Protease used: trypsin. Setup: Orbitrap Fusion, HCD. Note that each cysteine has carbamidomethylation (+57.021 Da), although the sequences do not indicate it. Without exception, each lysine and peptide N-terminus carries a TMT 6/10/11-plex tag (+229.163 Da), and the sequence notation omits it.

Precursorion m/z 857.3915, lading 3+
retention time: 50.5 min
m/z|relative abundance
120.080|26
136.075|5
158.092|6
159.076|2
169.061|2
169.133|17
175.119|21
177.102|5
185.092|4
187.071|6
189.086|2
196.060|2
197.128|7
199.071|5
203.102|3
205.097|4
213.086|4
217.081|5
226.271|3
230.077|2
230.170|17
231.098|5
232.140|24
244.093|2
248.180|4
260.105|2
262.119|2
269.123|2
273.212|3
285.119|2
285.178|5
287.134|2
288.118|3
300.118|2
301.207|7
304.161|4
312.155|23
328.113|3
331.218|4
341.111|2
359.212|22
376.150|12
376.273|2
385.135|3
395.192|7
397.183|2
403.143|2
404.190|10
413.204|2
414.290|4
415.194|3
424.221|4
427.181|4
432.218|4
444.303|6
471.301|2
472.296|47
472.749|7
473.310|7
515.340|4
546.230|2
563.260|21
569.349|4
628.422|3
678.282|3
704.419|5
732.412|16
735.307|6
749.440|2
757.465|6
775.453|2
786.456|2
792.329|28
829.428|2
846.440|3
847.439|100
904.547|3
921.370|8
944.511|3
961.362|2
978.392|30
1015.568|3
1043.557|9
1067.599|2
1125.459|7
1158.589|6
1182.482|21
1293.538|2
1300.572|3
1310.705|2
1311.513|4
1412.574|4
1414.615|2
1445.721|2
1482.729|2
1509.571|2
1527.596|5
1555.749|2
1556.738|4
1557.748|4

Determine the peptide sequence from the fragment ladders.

Since the precursor at m/z 857.3915 has charge 3+, its neutral mass is 2569.153 Da.

y series, reading in from the C-terminus, initial value water plus a proton (19.018):
y1 175.119: +156.101 = R
y2 304.161: +129.042 = E
y3 432.218: +128.057 = Q
y4 563.260: +131.042 = M
y5 678.282: +115.022 = D
y6 735.307: +57.025 = G
y7 792.329: +57.022 = G
y8 921.370: +129.041 = E
y9 978.392: +57.022 = G
y10 1125.459: +147.067 = F
y11 1182.482: +57.023 = G
y12 1311.513: +129.031 = E
y13 1412.574: +101.061 = T
y14 1527.596: +115.022 = D
The gap from the last y ion to the whole peptide (MH+) is 1042.56, which corresponds to an open gap

b fragments, read from the N-terminus, starting with one proton (1.007):
b1 359.212: +358.205 = E with the terminal +229.16
b2 472.296: +113.084 = L/I
b3 569.349: +97.053 = P
b4 732.412: +163.063 = Y
b5 847.439: +115.027 = D
b7 1043.557: +196.118 = a gap that fits P + V (order open)
b8 1158.589: +115.032 = D

Sequence with mass gaps: ELPYD<196.118>DTEGFGEGGDMQER. L is written for L/I.

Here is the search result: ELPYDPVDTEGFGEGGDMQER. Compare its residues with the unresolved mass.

PV accounts for the 196.118 gap (calc. 196.121).
Peptide mass: 2569.148 Da (calculated).

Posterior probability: 0.99
Peak identities:
imm F 120.080
imm Y 136.075
y1-NH3 158.092
int. EG-CO 159.076
int. EG-H2O 169.061
int. PV-CO 169.133
y1 175.119
int. GF-CO 177.102
int. DP-CO 185.092
int. EG 187.071
int. DT-CO 189.086
int. PV 197.128
int. DT-H2O 199.071
int. TE-CO 203.102
int. GF 205.097
int. DP 213.086
int. DT 217.081
int. GGD 230.077
tag ion 230.170
int. TE 231.098
int. GEG 244.093
int. MQ 260.105
int. GFG 262.119
y2-NH3 287.134
int. TEG 288.118
y2 304.161
int. DPV 312.155
a1 331.218
b1 359.212
int. PYD 376.150
int. DTEG 403.143
int. PVDT 413.204
y3-NH3 415.194
int. DPVD 427.181
y3 432.218
a2 444.303
b2 472.296
y4-NH3 546.230
y4 563.260
b3 569.349
y5 678.282
a4 704.419
b4 732.412
y6 735.307
y7 792.329
b5-H2O 829.428
b5 847.439
y8 921.370
y9-NH3 961.362
y9 978.392
a7 1015.568
b7 1043.557
y10 1125.459
b8 1158.589
y11 1182.482
y12 1311.513
y13 1412.574
y14 1527.596